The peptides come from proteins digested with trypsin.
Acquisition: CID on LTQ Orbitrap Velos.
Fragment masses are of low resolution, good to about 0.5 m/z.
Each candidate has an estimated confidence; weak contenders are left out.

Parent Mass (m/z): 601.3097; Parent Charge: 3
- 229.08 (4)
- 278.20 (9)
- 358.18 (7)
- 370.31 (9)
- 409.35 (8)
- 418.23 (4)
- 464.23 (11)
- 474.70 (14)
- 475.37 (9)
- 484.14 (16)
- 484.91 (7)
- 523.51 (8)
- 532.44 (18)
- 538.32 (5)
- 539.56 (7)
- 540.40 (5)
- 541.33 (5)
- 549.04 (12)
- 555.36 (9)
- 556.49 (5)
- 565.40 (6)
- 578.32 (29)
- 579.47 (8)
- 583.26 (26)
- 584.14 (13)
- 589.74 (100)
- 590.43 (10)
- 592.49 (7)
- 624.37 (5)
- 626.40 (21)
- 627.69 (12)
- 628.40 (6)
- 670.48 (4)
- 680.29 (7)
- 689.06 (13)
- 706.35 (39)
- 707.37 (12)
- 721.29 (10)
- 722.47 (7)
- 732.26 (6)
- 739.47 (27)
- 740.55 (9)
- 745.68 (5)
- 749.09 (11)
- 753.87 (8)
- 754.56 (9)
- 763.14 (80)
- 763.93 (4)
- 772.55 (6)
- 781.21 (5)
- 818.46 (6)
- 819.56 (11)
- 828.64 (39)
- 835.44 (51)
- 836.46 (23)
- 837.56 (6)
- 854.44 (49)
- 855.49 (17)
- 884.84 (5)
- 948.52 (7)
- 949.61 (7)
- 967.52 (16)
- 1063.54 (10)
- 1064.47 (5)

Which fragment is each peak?
278.20 (y2 +MK), 464.23 (y3 +W), 578.32 (y4 +N), 706.35 (y5 +Q), 835.44 (y6 +E), 418.23 (y6(2+)), 948.52 (y7 +I), 474.70 (y7(2+)), 1063.54 (y8 +D), 532.44 (y8(2+)), 624.37 (y10(2+) +AI), 689.06 (y11(2+) +E), 555.36 (b5), 626.40 (b6 +A), 739.47 (b7 +I), 370.31 (b7(2+)), 854.44 (b8 +D), 967.52 (b9 +I), 549.04 (b10(2+) +E), 763.14 (b13(2+) +QNW), 828.64 (b14(2+) +M), 818.46 (y6-NH3), 523.51 (y8-H2O(2+)), 538.32 (b5-NH3), 753.87 (b13-H2O(2+)), 819.56 (b14-H2O(2+)), 579.47 (y4 isotope), 707.37 (y5 isotope), 740.55 (b7 isotope), 836.46 (y6 isotope), 855.49 (b8 isotope), 1064.47 (y8 isotope)

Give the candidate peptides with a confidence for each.
QLALEAIDIEQNWMK
Confidence: 0.99
Competing matches: none in contention

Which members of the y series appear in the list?
y2, y3, y4, y5, y6, y7, y8, y10 and y11.

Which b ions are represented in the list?
b5, b6, b7, b8, b9, b10, b13 and b14.